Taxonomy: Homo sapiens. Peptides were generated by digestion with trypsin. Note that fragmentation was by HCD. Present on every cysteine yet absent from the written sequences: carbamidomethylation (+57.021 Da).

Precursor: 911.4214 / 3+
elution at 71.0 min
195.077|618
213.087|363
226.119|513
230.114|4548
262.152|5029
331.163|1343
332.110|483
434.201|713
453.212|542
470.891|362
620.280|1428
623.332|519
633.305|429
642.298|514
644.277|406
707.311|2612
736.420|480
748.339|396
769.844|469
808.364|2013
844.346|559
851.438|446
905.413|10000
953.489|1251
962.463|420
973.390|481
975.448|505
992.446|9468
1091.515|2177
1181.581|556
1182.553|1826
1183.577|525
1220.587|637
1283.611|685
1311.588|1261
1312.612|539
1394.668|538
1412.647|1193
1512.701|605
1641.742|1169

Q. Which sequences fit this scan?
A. TQTPQLHFLDTDDEVSPTSWGDSR, 99%

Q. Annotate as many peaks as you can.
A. 213.087 (b2-NH3), 226.119 (int PQ), 230.114 (b2), 262.152 (y2), 331.163 (b3), 332.110 (int DTD), 434.201 (y4), 453.212 (y8(2+)), 620.280 (y5), 623.332 (int PQLHF), 707.311 (y6), 736.420 (int PQLHFL), 748.339 (b13-NH3(2+)), 808.364 (y7), 905.413 (y8), 953.489 (b8), 992.446 (y9), 1091.515 (y10), 1512.701 (b13), 1641.742 (b14)

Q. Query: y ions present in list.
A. y2, y4, y5, y6, y7, y8, y9 and y10.

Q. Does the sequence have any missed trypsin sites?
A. None were missed.

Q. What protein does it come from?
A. Telomerase-binding protein EST1A (SMG6, Q86US8), residues 469 to 492.

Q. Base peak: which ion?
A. That's y8 at m/z 905.413, in other words the last 8 residues (PTSWGDSR), charge 1+.